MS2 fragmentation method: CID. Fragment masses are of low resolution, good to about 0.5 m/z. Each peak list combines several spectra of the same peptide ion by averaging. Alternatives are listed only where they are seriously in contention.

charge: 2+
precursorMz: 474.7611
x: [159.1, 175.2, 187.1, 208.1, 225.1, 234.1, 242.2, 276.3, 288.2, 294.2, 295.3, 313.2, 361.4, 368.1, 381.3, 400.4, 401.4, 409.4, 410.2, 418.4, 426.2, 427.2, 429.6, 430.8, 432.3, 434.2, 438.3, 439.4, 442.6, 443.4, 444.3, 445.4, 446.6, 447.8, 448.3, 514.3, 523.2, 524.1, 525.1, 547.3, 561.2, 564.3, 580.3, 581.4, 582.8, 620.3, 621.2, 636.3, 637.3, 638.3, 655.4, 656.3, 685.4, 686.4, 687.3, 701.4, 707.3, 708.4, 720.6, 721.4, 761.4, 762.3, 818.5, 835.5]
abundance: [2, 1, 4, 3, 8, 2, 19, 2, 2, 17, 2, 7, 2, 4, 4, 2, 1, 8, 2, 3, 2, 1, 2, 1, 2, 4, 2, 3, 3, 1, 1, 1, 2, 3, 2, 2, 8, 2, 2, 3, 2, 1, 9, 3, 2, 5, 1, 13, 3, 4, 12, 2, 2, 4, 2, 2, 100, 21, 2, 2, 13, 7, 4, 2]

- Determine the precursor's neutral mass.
  Mass (neutral) 947.508 Da, computed as (m/z − 1.00728) × 2.

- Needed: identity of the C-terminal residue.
  Lysine, symbol K.

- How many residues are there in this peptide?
  Number of residues: 8.

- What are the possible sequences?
  1. LQALNDFK (prob. 0.99)

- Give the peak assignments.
  y(6) (707.3), y(6) isotope (708.4), b(2) (242.2), y(2) (294.2), y(5) (636.3), b(6) (655.4), b(2)-NH3 (225.1), b(3) (313.2), b(6)-NH3 (638.3), y(7)-NH3 (818.5), y(7)++ (418.4), b(6) isotope (656.3), y(7) (835.5)

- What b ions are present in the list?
  b2, b3 and b6.

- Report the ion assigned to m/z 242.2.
  The ion observed at m/z 242.2 is b(2). It represents the first 2 residues (LQ), charge 1+.

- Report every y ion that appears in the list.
  y2, y5, y6 and y7.

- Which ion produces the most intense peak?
  Identity of m/z 707.3: y(6) - the last 6 residues (ALNDFK), charge 1+.